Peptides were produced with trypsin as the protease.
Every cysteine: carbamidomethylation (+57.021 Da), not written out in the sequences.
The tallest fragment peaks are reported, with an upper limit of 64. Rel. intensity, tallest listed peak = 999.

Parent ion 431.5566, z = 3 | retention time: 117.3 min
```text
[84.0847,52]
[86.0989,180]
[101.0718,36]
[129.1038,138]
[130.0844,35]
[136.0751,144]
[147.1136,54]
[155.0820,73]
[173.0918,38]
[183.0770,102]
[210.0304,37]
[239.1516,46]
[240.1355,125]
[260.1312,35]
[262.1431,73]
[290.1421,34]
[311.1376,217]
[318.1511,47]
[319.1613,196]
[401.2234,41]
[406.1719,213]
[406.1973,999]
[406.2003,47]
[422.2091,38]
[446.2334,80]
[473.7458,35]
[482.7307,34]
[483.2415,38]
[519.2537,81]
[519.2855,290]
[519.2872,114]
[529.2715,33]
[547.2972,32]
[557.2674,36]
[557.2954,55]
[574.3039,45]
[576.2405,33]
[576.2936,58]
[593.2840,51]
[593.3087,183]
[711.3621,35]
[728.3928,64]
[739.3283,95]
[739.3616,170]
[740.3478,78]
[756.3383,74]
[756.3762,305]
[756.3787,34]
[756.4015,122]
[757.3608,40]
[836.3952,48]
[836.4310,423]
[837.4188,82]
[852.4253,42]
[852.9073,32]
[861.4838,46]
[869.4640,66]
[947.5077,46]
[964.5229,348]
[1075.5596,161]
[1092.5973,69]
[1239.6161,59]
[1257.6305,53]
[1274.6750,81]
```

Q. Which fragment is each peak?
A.
y4: 406.20
y8: 836.43
y9: 964.52
b7-H2O: 756.38
y5: 519.29
b3-H2O: 311.14
y3: 319.16
b6-H2O: 593.31
Imm-L/I: 86.10
y7: 739.36
y10-NH3: 1075.56
Imm-Y: 136.08
y1-H2O: 129.10
b2-H2O: 183.08
internal PG: 155.08
y2: 262.14
y10: 1092.60
b8-H2O: 869.46
y1: 147.11
Imm-K-NH3: 84.08
internal PGY: 318.15
y9-NH3: 947.51
b7-NH3: 757.36
a2: 173.09
Imm-Q: 101.07
y9-H2O²⁺: 473.75
y1-NH3: 130.08

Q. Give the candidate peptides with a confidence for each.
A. EAQKPGYLSGDK (almost certain, 99%)

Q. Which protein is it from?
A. MGC114910 protein (MGC114910, Q4V7Z2), residues 140 to 151 (other genes whose proteins hold it: 1).

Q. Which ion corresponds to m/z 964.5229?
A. At m/z 964.5229 the ion is y9, which denotes the last 9 residues (KPGYLSGDK), charge 1+.